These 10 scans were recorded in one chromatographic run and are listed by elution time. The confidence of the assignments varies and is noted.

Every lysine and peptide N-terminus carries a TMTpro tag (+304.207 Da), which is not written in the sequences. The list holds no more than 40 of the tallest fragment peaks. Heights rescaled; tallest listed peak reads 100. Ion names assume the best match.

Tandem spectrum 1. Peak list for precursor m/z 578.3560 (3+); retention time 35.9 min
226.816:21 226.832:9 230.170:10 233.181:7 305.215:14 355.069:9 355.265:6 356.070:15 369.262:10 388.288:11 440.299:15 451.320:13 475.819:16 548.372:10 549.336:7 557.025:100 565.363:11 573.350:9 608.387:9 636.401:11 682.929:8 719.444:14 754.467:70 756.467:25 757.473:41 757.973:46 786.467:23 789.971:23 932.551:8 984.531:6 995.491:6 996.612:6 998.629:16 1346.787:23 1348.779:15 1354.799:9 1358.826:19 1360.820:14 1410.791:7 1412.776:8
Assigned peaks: 305.215 -> whole tag, 369.262 -> b1++, 440.299 -> b3++, 451.320 -> y1+, 475.819 -> b4++, 549.336 -> b5++, 557.025 -> precursor-CH4SO+++, 565.363 -> y2+, 636.401 -> y3+, 932.551 -> y7-CH4SO+
Peptide matches:
1) KAAAM[Oxidation]ANK: 90%
Modified residues: oxidation on M5
Elemental formula: C57[13C]21H136N14[15N]6O20S
Error: -1.5 ppm
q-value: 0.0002

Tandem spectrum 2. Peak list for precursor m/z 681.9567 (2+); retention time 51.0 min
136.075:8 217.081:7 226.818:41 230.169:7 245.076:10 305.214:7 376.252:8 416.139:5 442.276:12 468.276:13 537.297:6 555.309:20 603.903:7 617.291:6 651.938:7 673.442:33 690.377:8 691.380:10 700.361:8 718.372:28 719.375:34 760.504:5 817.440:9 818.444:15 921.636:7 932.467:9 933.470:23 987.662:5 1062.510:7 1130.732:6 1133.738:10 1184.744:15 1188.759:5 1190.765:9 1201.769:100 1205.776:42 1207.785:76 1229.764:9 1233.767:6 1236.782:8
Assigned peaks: 305.214 -> whole tag, 376.252 -> b1+, 442.276 -> y4+, 673.442 -> precursor-NH3++, 921.636 -> b3+, 987.662 -> y6+
Peptide matches:
1) ALKPLGR: 70%
2) something unlisted: 30%

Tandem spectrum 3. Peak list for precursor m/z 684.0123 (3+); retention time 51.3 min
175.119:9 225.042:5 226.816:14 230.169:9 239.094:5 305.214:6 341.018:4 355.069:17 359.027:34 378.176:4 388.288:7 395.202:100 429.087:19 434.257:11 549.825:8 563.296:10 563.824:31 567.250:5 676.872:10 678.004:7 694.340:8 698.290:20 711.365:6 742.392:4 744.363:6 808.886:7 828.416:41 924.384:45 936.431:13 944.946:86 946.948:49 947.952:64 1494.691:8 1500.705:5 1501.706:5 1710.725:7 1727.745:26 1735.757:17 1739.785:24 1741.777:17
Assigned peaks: 175.119 -> y1+, 305.214 -> whole tag, 378.176 -> y3-NH3+, 395.202 -> y3+, 434.257 -> b1+, 563.296 -> b2+, 563.824 -> b4++, 567.250 -> y5+, 676.872 -> b6++, 678.004 -> precursor-H2O+++, 694.340 -> b3+, 698.290 -> y6+, 742.392 -> b7++, 744.363 -> y10++, 808.886 -> y11++, 828.416 -> b9++, 924.384 -> y8+
Peptide matches:
1) EEMKPEMGDYGR: 99%
Modified residues: only the fixed ones
Elemental formula: C75[13C]14H142N18[15N]4O28S2
Error: -0.3 ppm
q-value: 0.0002

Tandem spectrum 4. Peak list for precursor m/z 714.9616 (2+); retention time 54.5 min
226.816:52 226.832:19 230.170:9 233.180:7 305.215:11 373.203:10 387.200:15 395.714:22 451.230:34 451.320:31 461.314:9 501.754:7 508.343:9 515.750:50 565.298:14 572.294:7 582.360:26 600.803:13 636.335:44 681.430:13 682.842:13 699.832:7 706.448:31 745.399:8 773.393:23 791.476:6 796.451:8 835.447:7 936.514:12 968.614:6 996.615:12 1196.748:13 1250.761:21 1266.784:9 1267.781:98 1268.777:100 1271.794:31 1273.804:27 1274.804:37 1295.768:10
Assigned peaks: 305.215 -> whole tag, 451.320 -> y1+, 461.314 -> b1+, 508.343 -> y2+, 706.448 -> precursor-NH3++, 791.476 -> b4-NH3+, 968.614 -> y6+
Peptide matches:
1) RALYLGK: 90%
Modified residues: only the fixed ones
Elemental formula: C54[13C]14H115N13[15N]4O15
Error: -1.6 ppm
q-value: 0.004
Probable second peptide in the scan: EMAHQELGM[Oxidation]DVMK (3+), giving 565.298 -> b2+, 582.360 -> y2+, 636.335 -> b3+, 681.430 -> y3+, 773.393 -> b4+, 796.451 -> y4+

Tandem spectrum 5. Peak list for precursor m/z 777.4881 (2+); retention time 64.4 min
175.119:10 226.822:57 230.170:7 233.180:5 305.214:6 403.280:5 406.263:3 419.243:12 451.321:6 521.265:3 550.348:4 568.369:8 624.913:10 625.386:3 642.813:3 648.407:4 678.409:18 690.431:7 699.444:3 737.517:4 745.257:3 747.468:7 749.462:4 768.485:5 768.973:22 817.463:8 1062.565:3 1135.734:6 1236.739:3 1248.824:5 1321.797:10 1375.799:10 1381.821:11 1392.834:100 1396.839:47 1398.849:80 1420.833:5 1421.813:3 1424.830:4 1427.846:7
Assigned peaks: 175.119 -> y1+, 305.214 -> whole tag, 419.243 -> y3+, 568.369 -> b5++, 624.913 -> b6++, 690.431 -> b7++, 737.517 -> b1+, 768.485 -> precursor-H2O++, 768.973 -> precursor-NH3++, 817.463 -> y7+, 1135.734 -> b5+, 1248.824 -> b6+
Peptide matches:
1) KGVIELMR: 80%
2) something unlisted: 20%

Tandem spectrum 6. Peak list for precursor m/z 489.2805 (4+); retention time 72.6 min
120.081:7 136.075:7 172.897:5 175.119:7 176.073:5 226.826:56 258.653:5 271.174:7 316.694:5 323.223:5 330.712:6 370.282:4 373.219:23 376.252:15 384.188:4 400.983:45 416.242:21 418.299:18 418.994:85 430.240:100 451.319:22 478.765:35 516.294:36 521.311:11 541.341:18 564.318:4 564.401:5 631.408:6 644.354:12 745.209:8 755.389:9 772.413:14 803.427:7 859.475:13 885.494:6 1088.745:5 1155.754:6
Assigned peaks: 120.081 -> imm. F, 175.119 -> y1+, 258.653 -> y4++, 271.174 -> b2++, 373.219 -> b4++, 430.240 -> b5++, 478.765 -> b6++, 516.294 -> y4+, 541.341 -> b2+, 644.354 -> y5+, 755.389 -> y6-NH3+, 772.413 -> y6+, 859.475 -> b5+, 885.494 -> y7+
Peptide matches:
1) HVFGNPLIQQPLMR: 99%
Modified residues: only the fixed ones
Elemental formula: C83[13C]7H145N23[15N]2O21S
Error: -0.7 ppm
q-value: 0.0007

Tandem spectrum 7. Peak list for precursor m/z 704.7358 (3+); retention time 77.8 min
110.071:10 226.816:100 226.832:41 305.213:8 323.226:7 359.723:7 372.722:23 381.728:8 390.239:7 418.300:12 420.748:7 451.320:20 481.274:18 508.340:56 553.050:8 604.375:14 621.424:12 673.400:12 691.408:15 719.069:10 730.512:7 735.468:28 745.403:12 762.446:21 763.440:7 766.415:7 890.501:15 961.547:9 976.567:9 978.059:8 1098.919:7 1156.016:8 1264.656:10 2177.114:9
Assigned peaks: 305.213 -> whole tag, 359.723 -> y4-NH3++, 418.300 -> b1+, 451.320 -> y1+, 508.340 -> y2+, 604.375 -> b2+, 621.424 -> y3+, 673.400 -> b3-H2O+, 691.408 -> b3+, 735.468 -> y4+, 762.446 -> b4+, 890.501 -> b5+, 961.547 -> b6+, 1264.656 -> b9+
Peptide matches:
1) LWSAQASSEINLGK: 99%
Modified residues: only the fixed ones
Elemental formula: C82[13C]14H156N20[15N]4O28
Error: -0.8 ppm
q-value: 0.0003

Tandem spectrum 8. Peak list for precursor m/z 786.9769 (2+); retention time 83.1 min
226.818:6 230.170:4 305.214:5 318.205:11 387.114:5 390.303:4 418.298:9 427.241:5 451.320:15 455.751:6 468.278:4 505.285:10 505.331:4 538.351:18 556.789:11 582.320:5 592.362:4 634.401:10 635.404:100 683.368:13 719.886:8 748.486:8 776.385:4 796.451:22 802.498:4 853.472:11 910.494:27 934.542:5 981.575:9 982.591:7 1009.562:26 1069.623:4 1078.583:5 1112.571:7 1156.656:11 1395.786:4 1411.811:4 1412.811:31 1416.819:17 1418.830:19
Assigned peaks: 305.214 -> whole tag, 390.303 -> a1+, 418.298 -> b1+, 505.331 -> b2+, 592.362 -> b3+, 802.498 -> b5+
Peptide matches:
1) LSSPIMPAIAIR: 90%
Modified residues: only the fixed ones
Elemental formula: C65[13C]7H126N16[15N]2O18S
Error: -0.1 ppm
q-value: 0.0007

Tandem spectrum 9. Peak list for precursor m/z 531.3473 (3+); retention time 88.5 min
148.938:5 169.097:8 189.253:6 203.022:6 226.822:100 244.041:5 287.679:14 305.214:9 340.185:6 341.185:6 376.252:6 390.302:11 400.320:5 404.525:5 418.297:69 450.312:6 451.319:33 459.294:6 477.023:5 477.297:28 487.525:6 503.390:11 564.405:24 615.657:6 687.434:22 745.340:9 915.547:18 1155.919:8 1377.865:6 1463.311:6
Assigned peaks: 305.214 -> whole tag, 376.252 -> b1+, 451.319 -> y1+, 477.297 -> b2+, 564.405 -> y2+, 687.434 -> b4+, 915.547 -> b6+
Peptide matches:
1) ATPLLDLIK: 99%
Modified residues: only the fixed ones
Elemental formula: C62[13C]14H132N12[15N]4O19
Error: -0.3 ppm
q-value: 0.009

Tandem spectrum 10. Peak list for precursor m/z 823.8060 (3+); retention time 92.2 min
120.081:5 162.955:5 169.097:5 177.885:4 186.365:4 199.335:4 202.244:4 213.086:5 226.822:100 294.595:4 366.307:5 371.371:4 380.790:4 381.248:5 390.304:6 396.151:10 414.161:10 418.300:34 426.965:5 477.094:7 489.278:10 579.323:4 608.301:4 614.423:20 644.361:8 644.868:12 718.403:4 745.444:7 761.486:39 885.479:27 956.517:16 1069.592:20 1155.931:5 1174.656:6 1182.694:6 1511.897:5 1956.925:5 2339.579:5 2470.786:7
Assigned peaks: 120.081 -> imm. F, 169.097 -> AP internal, 213.086 -> PD internal, 390.304 -> a1+, 414.161 -> PDSN internal, 418.300 -> b1+, 489.278 -> y4+, 614.423 -> b3+, 761.486 -> b4+, 885.479 -> y8+, 956.517 -> y9+, 1069.592 -> y10+, 1174.656 -> b8+, 1182.694 -> y11+
Peptide matches:
1) IPVFPDSNLLLAPAIDTVNR: 90%
Modified residues: only the fixed ones
Elemental formula: C107[13C]7H186N26[15N]2O32
Error: -0.1 ppm
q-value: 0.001

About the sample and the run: Enzymatic digestion was performed using trypsin. Spectra from Orbitrap Fusion Lumos.